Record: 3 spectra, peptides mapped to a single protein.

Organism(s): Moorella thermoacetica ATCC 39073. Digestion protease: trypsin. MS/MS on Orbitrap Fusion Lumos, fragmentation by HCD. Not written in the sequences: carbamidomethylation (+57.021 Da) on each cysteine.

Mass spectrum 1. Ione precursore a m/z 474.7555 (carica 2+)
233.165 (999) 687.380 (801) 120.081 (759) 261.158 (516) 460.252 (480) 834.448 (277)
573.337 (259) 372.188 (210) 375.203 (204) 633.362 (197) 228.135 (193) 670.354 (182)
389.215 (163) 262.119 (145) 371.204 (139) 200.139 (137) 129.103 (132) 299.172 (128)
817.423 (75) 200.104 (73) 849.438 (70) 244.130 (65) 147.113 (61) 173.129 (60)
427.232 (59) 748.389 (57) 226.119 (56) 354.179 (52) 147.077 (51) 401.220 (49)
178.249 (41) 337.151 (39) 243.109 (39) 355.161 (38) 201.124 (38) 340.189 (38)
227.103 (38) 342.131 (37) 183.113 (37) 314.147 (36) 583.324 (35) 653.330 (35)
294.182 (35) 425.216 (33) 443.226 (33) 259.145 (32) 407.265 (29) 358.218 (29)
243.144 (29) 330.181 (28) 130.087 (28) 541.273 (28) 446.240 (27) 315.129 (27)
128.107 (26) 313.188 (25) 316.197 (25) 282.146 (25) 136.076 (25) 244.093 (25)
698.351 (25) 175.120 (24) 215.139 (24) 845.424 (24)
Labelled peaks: 147.11 = y1, 294.18 = y2, 407.27 = y3, 633.36 = y5, 748.39 = y6, 849.44 = y7, 201.12 = b2, 129.10 = y1-H2O, 130.09 = y1-NH3, 183.11 = b2-H2O, 173.13 = a2, 120.08 = Imm-F
Top candidate: VTDPEIFK [near certain]
Likely co-fragmented peptide: LFNLAQNK, charge 2, m/z 474.27; its peaks: 261.16 = b2, 375.20 = b3, 389.22 = y3, 460.25 = y4, 573.34 = y5, 687.38 = b6, 834.45 = y7

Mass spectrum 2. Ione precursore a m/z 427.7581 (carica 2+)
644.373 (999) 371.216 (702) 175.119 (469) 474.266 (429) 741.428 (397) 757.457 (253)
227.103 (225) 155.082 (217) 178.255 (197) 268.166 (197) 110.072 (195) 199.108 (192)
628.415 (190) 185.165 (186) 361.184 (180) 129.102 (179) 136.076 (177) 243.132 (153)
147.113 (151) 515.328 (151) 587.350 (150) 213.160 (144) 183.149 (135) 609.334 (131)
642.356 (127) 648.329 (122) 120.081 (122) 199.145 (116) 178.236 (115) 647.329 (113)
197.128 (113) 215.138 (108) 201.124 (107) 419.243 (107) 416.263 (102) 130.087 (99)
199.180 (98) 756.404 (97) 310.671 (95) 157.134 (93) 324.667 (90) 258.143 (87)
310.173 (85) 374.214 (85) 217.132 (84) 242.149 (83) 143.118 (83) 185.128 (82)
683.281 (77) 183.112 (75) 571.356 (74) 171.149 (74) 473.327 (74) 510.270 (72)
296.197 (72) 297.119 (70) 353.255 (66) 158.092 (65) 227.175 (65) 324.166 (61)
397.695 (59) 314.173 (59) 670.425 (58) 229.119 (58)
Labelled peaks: 175.12 = y1, 361.18 = y3, 474.27 = y4, 587.35 = y5, 644.37 = y6, 741.43 = y7, 371.22 = y7(2+), 268.17 = b3, 158.09 = y1-NH3, 314.17 = y6-NH3(2+), 183.15 = a2, 419.24 = prec-NH3(2+)
Top candidate: LPGILADR [near certain]

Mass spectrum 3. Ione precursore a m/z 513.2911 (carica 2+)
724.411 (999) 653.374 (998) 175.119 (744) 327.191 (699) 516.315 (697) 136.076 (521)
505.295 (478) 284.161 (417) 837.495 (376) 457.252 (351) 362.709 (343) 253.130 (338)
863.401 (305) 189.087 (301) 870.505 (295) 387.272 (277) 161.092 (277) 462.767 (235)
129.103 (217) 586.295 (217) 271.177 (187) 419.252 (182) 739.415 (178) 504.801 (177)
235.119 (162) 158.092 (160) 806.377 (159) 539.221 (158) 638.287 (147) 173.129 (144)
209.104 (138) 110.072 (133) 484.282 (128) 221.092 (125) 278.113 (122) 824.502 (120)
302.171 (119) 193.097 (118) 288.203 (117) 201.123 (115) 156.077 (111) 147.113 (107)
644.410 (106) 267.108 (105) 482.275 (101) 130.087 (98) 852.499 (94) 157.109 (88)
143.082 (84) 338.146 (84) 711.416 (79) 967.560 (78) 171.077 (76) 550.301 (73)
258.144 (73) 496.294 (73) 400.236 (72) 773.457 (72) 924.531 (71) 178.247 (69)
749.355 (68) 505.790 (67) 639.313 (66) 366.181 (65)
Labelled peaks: 175.12 = y1, 288.20 = y2, 387.27 = y3, 516.32 = y4, 653.37 = y5, 327.19 = y5(2+), 724.41 = y6, 362.71 = y6(2+), 837.50 = y7, 419.25 = y7(2+), 924.53 = y8, 462.77 = y8(2+), 189.09 = b2, 302.17 = b3, 639.31 = b6, 157.11 = y1-H2O, 158.09 = y1-NH3, 271.18 = y2-NH3, 171.08 = b2-H2O, 284.16 = b3-H2O, 161.09 = a2, 173.13 = internal SL-CO, 201.12 = internal SL, 209.10 = internal AH, 267.11 = internal HE, 338.15 = internal AHE, 366.18 = internal HEV, 110.07 = Imm-H
Top candidate: TSLAHEVLR [near certain]
Likely co-fragmented peptide: YGGYEGPAGR, charge 2, m/z 513.74; its peaks: 221.09 = b2, 278.11 = b3, 457.25 = y5, 586.30 = y6, 749.36 = y7, 806.38 = y8, 863.40 = y9

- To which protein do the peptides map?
  Uncharacterized protein (Moth_1746, Q2RHP2).

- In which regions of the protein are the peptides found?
  TSLAHEVLR (48-56), LPGILADR (143-150), VTDPEIFK (168-175).

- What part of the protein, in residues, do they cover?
  They cover 7% of the protein, 25 of its 373 residues.